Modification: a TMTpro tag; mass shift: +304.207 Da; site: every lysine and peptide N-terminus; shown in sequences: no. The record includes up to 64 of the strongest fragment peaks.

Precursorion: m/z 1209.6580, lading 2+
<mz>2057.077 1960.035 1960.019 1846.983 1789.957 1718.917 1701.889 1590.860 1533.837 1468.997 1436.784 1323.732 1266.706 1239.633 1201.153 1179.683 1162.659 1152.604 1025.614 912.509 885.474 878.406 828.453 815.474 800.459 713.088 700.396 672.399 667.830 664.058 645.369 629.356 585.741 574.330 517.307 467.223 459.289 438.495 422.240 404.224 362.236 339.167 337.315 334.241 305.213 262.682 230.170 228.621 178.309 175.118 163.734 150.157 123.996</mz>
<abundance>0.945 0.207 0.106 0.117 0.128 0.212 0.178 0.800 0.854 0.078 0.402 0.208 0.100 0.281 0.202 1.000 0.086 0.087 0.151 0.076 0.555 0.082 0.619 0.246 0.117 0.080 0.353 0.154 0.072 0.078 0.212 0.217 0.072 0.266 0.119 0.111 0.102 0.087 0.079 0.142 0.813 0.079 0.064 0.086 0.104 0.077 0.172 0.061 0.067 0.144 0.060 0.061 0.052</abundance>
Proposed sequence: GPP(+15.99)GAQGPP(+15.99)GSPGPLGIAGLTGAR
Chance of being right: 90%
PTMs: oxidation on P3 and oxidation on P9
Chemical formula: C99[13C]7H173N29[15N]2O33
Error: +1.1 ppm
Bonds covered: 18 of 23
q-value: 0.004
Organism: Mus musculus
Precursor neutral mass: 2417.301 Da
Peak labels: {"1179.683": "y13", "2057.077": "y23", "1533.837": "y17", "362.236": "b1", "1590.860": "y18", "828.453": "b6", "885.474": "b7", "1436.784": "y16", "700.396": "b5", "1239.633": "b11", "574.330": "y6", "815.474": "y9", "629.356": "b4", "645.369": "y7", "1718.917": "y19", "1323.732": "y15", "1201.153": "parent-NH3++", "1701.889": "y19-NH3", "672.399": "a5", "1025.614": "y11", "175.118": "y1", "404.224": "y4", "1789.957": "y20", "517.307": "y5", "800.459": "a6", "1846.983": "y21", "467.223": "PP(+15.99)GAQ internal", "1960.019": "y22", "305.213": "tag ion", "459.289": "b2", "1266.706": "y14", "1152.604": "b10", "1162.659": "y13-NH3", "334.241": "a1", "339.167": "PP(+15.99)GA internal", "422.240": "PGPLG internal"}

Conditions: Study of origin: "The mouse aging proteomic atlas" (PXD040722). organism=Mus musculus. Sample details: strain: C57BL/6J; genotype: wild type; mixed in run: ages 6, 15, 24 and 30 months. The proteins had been digested by trypsin. What were the spectra measured on? Orbitrap Fusion Lumos.